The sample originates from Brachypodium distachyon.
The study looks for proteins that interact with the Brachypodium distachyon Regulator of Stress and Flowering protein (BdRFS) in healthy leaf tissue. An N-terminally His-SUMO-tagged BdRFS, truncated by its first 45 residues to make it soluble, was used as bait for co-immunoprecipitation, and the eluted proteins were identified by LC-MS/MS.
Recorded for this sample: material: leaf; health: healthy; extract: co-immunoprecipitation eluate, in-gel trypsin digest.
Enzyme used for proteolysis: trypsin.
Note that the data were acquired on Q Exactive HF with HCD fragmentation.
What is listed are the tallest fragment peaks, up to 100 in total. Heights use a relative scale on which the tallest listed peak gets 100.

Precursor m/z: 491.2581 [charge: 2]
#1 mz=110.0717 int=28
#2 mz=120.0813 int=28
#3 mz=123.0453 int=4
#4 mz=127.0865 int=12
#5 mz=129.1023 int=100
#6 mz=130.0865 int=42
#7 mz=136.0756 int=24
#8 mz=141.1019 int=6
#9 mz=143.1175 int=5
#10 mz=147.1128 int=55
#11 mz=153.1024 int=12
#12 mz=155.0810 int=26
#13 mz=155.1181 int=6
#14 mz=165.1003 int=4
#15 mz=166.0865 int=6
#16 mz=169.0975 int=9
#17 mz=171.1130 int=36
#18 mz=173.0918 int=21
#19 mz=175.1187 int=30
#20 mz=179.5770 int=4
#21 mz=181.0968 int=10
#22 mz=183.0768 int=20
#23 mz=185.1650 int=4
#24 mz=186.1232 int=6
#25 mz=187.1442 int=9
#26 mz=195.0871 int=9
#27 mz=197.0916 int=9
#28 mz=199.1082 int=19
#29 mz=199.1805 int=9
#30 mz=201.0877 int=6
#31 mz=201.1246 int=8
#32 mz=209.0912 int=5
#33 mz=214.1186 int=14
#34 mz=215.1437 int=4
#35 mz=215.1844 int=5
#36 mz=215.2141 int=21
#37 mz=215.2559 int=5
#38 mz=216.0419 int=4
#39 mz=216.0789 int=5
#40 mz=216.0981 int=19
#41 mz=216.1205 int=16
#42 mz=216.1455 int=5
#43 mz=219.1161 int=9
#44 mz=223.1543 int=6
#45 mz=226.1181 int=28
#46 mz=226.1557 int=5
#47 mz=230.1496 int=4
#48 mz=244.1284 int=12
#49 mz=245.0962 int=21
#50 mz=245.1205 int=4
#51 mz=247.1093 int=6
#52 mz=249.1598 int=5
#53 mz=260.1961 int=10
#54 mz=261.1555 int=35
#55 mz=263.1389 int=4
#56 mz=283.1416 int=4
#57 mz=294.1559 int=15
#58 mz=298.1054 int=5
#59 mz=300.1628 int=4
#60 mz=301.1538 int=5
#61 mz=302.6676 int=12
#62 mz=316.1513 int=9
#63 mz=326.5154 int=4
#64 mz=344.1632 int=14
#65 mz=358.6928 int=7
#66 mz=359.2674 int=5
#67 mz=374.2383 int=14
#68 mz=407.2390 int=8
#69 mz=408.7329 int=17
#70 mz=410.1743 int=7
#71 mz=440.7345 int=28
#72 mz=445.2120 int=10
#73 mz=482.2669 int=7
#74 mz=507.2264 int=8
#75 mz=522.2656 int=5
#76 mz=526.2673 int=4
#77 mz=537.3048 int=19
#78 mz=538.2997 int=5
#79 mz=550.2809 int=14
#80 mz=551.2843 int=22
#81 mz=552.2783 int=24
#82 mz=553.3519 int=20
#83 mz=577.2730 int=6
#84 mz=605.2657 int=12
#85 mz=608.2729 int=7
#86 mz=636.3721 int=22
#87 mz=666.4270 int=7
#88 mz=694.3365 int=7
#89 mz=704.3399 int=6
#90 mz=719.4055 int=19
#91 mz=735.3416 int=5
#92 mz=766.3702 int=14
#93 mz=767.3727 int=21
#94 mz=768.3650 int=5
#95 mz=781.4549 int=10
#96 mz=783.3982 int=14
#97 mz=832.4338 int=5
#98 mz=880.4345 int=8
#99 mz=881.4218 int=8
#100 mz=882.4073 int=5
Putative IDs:
- TPM[+15.9949]VYLNK, 99%
PTMs: oxidation on M3
Chemical formula: C44H72N10O13S
Calculated mass: 980.5001 Da
Precursor mass error: +1.6 ppm
Explained intensity: 40%
Source protein: Cysteine synthase (LOC100839817, I1HC84)
Residues: 85-92
Peak assignments: y1-18 (129.1023), y1 (147.1128), y1-17 (130.0865), a2 (171.1130), y2 (261.1555), y7(2+) (440.7345), immonium Y (136.0756), y5 (636.3721), y4 (537.3048), b2 (199.1082), y6-64 (719.4055), y7-64(2+) (408.7329), y3 (374.2383), y6 (783.3982), int PM[+15.9949]V (344.1632), y2-17 (244.1284), b2-18 (181.0968), b4 (445.2120), int PM[+15.9949]VY (507.2264), b5 (608.2729), int M[+15.9949]VY (410.1743)